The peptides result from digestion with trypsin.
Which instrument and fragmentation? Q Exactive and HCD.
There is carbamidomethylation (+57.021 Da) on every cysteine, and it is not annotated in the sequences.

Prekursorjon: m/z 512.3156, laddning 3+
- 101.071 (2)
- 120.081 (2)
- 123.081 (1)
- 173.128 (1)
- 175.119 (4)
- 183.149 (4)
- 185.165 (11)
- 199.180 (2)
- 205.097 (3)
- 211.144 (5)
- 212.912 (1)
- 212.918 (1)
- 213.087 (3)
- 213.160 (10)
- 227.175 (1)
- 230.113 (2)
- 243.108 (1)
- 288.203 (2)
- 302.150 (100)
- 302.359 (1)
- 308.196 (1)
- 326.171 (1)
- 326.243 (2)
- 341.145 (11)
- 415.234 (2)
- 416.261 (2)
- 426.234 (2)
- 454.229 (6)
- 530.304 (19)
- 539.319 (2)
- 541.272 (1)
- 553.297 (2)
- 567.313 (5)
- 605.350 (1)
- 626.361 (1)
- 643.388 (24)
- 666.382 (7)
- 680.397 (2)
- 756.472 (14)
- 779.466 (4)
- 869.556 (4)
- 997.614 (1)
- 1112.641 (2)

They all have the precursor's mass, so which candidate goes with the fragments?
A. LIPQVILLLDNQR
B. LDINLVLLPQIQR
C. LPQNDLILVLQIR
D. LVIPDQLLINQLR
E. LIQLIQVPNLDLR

The answer is LVIPDQLLINQLR, option D. Count the b and y ions that match: 2 for A, 2 for B, 4 for C, 14 for D and 3 for E.

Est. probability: 99%
Fragment matches: 175.119 y1 +R | 288.203 y2 +L | 416.261 y3 +Q | 530.304 y4 +N | 643.388 y5 +I | 756.472 y6 +L | 869.556 y7 +L | 997.614 y8 +Q | 1112.641 y9 +D | 605.350 y10^2+ +P | 213.160 b2 +LV | 326.243 b3 +I | 666.382 b6 +PDQ | 779.466 b7 +L | 626.361 y5-NH3 | 185.165 a2 | 326.171 int. IPD | 341.145 int. PDQ | 454.229 int. IPDQ | 567.313 int. PDQLL | 680.397 int. PDQLLI | 101.071 Imm-Q